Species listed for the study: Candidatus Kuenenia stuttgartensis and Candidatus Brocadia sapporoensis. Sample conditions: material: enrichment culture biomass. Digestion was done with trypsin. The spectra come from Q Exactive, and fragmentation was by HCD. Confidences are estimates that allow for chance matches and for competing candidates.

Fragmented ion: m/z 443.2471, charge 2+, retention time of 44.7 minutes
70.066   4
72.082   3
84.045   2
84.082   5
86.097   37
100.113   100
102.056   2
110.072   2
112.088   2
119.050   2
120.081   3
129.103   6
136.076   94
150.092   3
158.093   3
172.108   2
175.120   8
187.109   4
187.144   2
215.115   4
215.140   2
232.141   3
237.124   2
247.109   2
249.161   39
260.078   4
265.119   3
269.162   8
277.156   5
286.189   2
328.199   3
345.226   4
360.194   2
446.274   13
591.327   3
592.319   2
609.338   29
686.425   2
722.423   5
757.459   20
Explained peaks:
86.097	L/I immonium
112.088	R-17 immonium
136.076	Y immonium
158.093	y1-17
175.120	y1
187.144	TI-28 internal
215.115	y2-17
215.140	TI internal
232.141	y2
237.124	YT-28 internal
247.109	YT-18 internal
249.161	a2
265.119	YT internal
277.156	b2
328.199	y3-17
345.226	y3
446.274	y4
591.327	y5-18
609.338	y5
722.423	y6
Matches:
#1 YLYTIGR [0.99]
Molecular formula: C42H64N10O11; Calculated monoisotopic mass: 884.4756 Da; Precursor mass error: +4.6 ppm; Bonds covered: 6 of 6; Protein: Strongly similar to cd1 nitrite reductase NirS (nirS, Q1Q4F5); Location: 275-281; Organism: Kuenenia stuttgartiensis; Order not fixed by the main ion series: none